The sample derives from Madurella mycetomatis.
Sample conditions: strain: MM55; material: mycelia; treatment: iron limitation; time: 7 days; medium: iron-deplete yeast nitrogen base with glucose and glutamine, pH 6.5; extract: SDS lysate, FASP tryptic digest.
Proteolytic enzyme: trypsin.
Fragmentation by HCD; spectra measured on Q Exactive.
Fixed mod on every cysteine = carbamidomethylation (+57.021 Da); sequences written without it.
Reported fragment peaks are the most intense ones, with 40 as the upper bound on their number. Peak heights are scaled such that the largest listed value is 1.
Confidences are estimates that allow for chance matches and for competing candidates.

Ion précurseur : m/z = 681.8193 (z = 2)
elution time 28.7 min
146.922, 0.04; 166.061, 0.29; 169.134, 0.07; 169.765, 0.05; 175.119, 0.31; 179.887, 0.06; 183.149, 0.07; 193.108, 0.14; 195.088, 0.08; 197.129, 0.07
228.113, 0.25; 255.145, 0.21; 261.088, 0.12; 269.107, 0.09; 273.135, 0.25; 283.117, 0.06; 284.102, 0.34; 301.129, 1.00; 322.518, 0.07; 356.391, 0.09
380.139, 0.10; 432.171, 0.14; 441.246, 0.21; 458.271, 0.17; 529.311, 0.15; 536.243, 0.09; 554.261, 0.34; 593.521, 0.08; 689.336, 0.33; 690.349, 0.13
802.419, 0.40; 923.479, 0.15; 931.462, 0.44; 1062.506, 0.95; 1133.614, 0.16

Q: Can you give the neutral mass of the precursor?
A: 1361.624 Da, which is the difference m/z − 1.00728 multiplied by 2.

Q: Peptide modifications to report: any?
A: Negative.

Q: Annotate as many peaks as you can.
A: 175.12 y1 | 458.27 y4 | 529.31 y5 | 689.34 y6 | 802.42 y7 | 931.46 y8 | 1062.51 y9 | 301.13 b2 | 432.17 b3 | 441.25 y4-NH3 | 283.12 b2-H2O | 273.14 a2 | 169.13 int. PV-CO | 197.13 int. PV | 261.09 int. ME | 269.11 int. HM

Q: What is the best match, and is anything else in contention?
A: YHMEICAPVSR
Probability: 99%

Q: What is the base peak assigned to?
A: The peak at m/z 301.129 is the ion b2, which here means the first 2 residues (YH), charge 1+.

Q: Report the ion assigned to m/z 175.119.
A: The ion observed at m/z 175.119 is y1. It represents the last residue (R), charge 1+.

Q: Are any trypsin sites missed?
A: No missed sites.